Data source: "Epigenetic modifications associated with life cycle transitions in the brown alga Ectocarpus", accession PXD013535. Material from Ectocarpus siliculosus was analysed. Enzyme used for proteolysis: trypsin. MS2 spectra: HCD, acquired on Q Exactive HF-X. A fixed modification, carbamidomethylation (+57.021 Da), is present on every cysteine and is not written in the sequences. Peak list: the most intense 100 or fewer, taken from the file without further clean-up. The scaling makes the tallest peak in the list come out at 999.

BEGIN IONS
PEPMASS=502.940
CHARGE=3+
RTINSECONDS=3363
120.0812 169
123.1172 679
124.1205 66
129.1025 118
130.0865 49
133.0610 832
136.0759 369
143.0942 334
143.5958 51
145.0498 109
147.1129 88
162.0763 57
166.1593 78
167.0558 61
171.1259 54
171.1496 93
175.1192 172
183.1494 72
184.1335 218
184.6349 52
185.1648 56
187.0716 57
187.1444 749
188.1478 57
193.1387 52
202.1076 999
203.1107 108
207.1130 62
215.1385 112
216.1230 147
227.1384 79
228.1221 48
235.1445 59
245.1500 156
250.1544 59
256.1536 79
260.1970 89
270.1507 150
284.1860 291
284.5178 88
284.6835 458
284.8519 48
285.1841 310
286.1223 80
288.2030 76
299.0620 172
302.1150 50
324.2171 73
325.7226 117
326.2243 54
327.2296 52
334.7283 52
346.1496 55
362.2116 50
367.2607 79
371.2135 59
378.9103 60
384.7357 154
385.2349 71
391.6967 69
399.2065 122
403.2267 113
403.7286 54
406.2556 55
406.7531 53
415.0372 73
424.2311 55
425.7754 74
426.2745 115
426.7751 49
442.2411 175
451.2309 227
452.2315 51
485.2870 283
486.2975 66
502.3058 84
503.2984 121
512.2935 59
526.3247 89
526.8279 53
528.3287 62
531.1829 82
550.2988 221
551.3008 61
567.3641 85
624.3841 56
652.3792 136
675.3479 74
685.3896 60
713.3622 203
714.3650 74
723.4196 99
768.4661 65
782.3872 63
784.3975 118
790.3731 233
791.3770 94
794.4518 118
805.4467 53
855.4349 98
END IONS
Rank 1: SRPTPLAAYVFER (0.99)
Modifications: none
Molecular formula: C69H107N19O19
Monoisotopic mass: 1505.7991 Da
Bond coverage: 8 of 12
Observed mass: 1505.798 Da
Fragment assignments: 175.1192 is y1 +R, 451.2309 is y3 +FE, 550.2988 is y4 +V, 713.3622 is y5 +Y, 784.3975 is y6 +A, 855.4349 is y7 +A, 442.2411 is b4, 270.1507 is b5^2+ +P, 652.3792 is b6 +L, 723.4196 is b7 +A, 362.2116 is b7^2+, 794.4518 is b8 +A, 424.2311 is b4-18, 624.3841 is a6, 120.0812 is immonium F, 136.0759 is immonium Y, 452.2315 is y3 isotope, 551.3008 is y4 isotope, 714.3650 is y5 isotope